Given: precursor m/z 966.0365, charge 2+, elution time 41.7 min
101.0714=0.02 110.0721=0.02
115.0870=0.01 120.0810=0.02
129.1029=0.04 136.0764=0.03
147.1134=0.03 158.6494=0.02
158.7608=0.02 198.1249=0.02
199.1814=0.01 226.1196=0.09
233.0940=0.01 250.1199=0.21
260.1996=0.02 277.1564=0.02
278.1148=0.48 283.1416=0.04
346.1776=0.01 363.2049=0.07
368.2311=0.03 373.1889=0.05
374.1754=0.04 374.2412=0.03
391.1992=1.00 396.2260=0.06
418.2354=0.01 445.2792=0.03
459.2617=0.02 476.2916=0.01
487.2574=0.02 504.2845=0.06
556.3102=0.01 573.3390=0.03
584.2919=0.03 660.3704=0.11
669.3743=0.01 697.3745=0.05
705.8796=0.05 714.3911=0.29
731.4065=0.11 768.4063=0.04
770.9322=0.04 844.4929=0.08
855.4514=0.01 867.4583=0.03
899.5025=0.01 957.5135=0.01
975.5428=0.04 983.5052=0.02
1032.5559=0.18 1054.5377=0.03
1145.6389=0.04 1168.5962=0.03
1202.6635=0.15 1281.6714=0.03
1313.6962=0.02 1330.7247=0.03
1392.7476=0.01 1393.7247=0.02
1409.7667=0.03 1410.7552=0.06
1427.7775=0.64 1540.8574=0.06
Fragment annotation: 147.1134 y1 | 260.1996 y2 | 374.2412 y3 | 445.2792 y4 | 573.3390 y5 | 660.3704 y6 | 731.4065 y7 | 844.4929 y8 | 975.5428 y9 | 1032.5559 y10 | 1145.6389 y11 | 1202.6635 y12 | 1330.7247 y13 | 1427.7775 y14 | 714.3911 y14²⁺ | 1540.8574 y15 | 770.9322 y15²⁺ | 278.1148 b2 | 391.1992 b3 | 504.2845 b4 | 899.5025 b8 | 129.1029 y1-H2O | 556.3102 y5-NH3 | 1313.6962 y13-NH3 | 1409.7667 y14-H2O | 1410.7552 y14-NH3 | 705.8796 y14-NH3²⁺ | 373.1889 b3-H2O | 374.1754 b3-NH3 | 487.2574 b4-NH3 | 768.4063 b7-H2O | 250.1199 a2 | 363.2049 a3 | 476.2916 a4 | 957.5135 prec-NH3²⁺ | 198.1249 PQ-CO internal | 226.1196 PQ internal | 277.1564 YL internal | 283.1416 PQG internal | 396.2260 LPQG internal | 584.2919 PQGLGM internal | 101.0714 imm. Q | 136.0764 imm. Y
ID: NYLLPQGLGMLASQANLK (99%)
PTMs: none; Elemental formula: C86H143N23O25S; Theoretical neutral mass: 1930.0346 Da; Precursor mass error: +12.3 ppm; Bond coverage: 16 of 17; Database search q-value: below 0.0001; Measured neutral mass: 1930.058 Da; Stretches of unproven order: N1-Y2

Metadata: The study covers Nitratidesulfovibrio vulgaris str. Hildenborough and Methanococcus maripaludis S2. Sample conditions: material: whole cells; medium: CCMA medium, anaerobic, 37 °C; time: stationary phase. Protein cleavage by trypsin. Spectra from Orbitrap Exploris 480, fragmentation method HCD.